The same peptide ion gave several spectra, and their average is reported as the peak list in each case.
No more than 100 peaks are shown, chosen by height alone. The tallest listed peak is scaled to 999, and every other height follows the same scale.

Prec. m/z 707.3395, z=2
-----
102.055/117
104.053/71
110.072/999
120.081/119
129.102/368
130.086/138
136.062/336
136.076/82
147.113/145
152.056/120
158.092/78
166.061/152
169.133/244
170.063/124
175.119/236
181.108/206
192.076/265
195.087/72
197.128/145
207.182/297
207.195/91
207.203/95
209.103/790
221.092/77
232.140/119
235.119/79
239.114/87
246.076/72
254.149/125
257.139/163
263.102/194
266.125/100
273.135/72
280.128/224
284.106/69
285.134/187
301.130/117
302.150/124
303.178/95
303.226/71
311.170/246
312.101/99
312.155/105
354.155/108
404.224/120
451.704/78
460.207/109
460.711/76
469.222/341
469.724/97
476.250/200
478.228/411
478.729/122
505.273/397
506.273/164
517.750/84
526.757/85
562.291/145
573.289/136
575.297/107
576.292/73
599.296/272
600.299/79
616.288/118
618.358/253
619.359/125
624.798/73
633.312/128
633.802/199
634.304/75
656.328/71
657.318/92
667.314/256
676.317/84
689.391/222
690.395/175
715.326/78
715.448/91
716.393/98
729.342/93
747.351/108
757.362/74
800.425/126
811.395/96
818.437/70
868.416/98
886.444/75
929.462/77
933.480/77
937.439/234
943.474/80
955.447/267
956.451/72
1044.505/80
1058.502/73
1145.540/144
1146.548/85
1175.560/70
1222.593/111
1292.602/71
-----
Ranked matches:
* THDQNEALTTGAR | 99%
Explained intensity: 22%; From protein: Cytoskeleton protein RodZ (rodZ, P27434); Protein positions: 6-18
Fragment annotation: 110.07 is Imm-H, 505.27 is y5, 618.36 is y6, 175.12 is y1, 689.39 is y7, 690.40 is y7 M+1, 506.27 is y5 M+1, 800.43 is y8-H2O, 619.36 is y6 M+1, 404.22 is y4, 102.06 is Imm-E, 303.18 is y3, 239.11 is b2, 158.09 is y1-NH3, 818.44 is y8, 1175.56 is y11

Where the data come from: Sample from Escherichia coli. Ions fragmented via HCD.